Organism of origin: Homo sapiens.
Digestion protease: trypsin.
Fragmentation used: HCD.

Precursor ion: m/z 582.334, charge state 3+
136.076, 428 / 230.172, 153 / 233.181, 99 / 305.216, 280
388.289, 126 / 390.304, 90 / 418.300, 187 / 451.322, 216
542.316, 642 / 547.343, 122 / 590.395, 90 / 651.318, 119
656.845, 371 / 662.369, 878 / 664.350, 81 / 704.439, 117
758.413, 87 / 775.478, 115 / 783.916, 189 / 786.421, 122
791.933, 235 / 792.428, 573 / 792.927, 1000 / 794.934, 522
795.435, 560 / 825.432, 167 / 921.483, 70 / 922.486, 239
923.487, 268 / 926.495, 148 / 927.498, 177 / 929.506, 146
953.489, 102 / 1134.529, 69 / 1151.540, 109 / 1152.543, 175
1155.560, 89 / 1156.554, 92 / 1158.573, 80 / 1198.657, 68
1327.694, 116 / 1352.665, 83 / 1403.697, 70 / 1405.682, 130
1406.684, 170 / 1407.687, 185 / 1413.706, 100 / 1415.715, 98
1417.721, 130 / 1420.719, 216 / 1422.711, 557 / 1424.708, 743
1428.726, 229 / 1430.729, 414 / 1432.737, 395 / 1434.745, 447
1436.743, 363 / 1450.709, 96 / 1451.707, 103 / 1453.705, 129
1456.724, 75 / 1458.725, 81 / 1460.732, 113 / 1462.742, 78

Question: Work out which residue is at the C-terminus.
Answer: Lysine, written K.

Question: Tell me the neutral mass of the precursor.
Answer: Neutral mass = 3 × (m/z − 1.00728) = 1743.980 Da.

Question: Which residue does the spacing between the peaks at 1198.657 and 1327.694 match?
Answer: Measured gap 129.037 versus residue mass 129.043: a match to glutamate (E).

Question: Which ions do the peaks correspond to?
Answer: immonium Y 136.076, whole tag 305.216, a1 390.304, b1 418.300, y1 451.322, y6++ 542.316, b2 547.343, y2-NH3 590.395, b3 662.369, y8++ 664.350, y3-NH3 704.439, y4-NH3 775.478, b4 825.432, b5 953.489, y7 1198.657, y8 1327.694

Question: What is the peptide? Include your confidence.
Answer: (tmtpro)-LEDYQANRK(tmtpro), probability 99%